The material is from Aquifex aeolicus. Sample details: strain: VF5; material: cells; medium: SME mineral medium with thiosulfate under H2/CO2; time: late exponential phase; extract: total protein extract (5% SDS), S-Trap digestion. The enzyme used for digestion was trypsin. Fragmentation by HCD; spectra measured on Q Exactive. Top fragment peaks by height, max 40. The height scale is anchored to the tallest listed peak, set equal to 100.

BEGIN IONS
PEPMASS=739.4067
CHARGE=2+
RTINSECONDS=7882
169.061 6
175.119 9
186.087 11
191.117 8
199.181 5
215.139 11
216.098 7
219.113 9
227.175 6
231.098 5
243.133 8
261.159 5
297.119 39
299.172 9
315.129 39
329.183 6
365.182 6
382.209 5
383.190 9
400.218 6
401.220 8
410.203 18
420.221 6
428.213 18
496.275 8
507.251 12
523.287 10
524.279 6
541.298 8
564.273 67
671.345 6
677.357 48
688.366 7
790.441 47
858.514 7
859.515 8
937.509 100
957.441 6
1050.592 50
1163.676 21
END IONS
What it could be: {"EGQLLFLIGSSTGR": 0.99}
Modified residues: none
Calculated mass: 1476.7936 Da
Intensity explained: 82%
Source protein: Phosphoribosylformylglycinamidine synthase subunit PurL (purL, O67691)
Residues: 194-207
Measured neutral mass: 1476.799 Da
Labelled peaks:
- 169.061: b2-H2O
- 175.119: y1
- 186.087: internal-GQ
- 199.181: internal-LL-CO
- 227.175: internal-LL
- 261.159: internal-LF
- 297.119: b3-H2O
- 299.172: internal-GQL
- 315.129: b3
- 400.218: a4
- 410.203: b4-H2O
- 420.221: y4
- 428.213: b4
- 507.251: y5
- 523.287: b5-H2O
- 541.298: b5
- 564.273: y6
- 671.345: b6-NH3
- 677.357: y7
- 688.366: b6
- 790.441: y8
- 937.509: y9
- 1050.592: y10
- 1163.676: y11